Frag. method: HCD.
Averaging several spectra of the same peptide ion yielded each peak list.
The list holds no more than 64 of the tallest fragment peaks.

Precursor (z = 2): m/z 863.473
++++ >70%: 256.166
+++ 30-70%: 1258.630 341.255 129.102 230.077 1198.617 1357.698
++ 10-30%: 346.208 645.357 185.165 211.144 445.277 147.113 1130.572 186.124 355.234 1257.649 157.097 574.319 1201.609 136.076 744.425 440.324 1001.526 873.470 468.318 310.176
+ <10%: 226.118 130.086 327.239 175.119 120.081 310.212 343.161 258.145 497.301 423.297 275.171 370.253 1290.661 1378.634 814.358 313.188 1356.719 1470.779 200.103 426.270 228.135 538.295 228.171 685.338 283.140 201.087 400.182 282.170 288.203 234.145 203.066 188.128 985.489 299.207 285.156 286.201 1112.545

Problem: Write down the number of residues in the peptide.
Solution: 17 residues.

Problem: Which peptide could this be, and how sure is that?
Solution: VGVIVGAEQQ[+0.9840]VAEVAQK - fairly high, 90%; alternatively VGVIVGAEQ[+0.9840]QVAEVAQK - very low, 10%
The peaks do not settle the modification site.

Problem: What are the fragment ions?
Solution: 256.166 is b3; 1258.630 is y12; 129.102 is a2; 1357.698 is y13; 346.208 is y3; 645.357 is y6; 445.277 is y4; 147.113 is y1; 1130.572 is y10; 157.097 is b2; 574.319 is y5; 1201.609 is y11; 744.425 is y7; 440.324 is a5; 1001.526 is y9; 873.470 is y8; 468.318 is b5; 130.086 is y1-NH3; 258.145 is y2-NH3; 275.171 is y2; 1470.779 is y14; 200.103 is internal AQ; 228.135 is internal VGA; 228.171 is a3; 201.087 is internal AE

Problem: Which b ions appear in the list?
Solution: b2, b3 and b5.

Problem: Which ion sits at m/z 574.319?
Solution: m/z 574.319 is y5: the last 5 residues (EVAQK), charge 1+.

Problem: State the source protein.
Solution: D-methionine-binding lipoprotein MetQ (metQ, P28635), residues 35 to 51.